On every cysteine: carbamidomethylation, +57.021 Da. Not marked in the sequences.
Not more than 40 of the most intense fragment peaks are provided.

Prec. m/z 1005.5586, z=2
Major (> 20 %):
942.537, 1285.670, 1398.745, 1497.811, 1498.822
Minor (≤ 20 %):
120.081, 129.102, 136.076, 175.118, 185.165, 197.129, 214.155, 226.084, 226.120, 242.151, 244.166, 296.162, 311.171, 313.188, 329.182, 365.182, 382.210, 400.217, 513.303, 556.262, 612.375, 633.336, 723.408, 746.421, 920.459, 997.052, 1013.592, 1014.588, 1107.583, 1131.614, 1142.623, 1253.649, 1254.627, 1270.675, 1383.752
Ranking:
1. QLASLNLQEAPVIGAFNPK, firm
Mods: none; Calculated mass: 2009.0946 Da; Explained intensity: 57%; Cleavages seen: 12 of 18; Measured neutral mass: 2009.103 Da
Annotation:
120.081  F immonium
129.102  y1-H2O
197.129  int(PV)
214.155  a2
242.151  b2
244.166  y2
296.162  b3-NH3
313.188  b3
382.210  b4-H2O
400.217  b4
513.303  b5
633.336  y6
723.408  b7-NH3
746.421  y7
942.537  y9
997.052  precursor-NH3(2+)
1013.592  y10
1014.588  y10 iso1
1142.623  y11
1253.649  y12-NH3
1270.675  y12
1383.752  y13
1497.811  y14
1498.822  y14 iso1

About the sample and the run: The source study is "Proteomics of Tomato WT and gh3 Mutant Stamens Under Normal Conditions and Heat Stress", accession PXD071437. Sample from Solanum lycopersicum. Experimental condition: strain: Micro-Tom; material: stamens from 10 mm floral buds. The proteins underwent trypsin digestion. Instrument of acquisition: Q Exactive.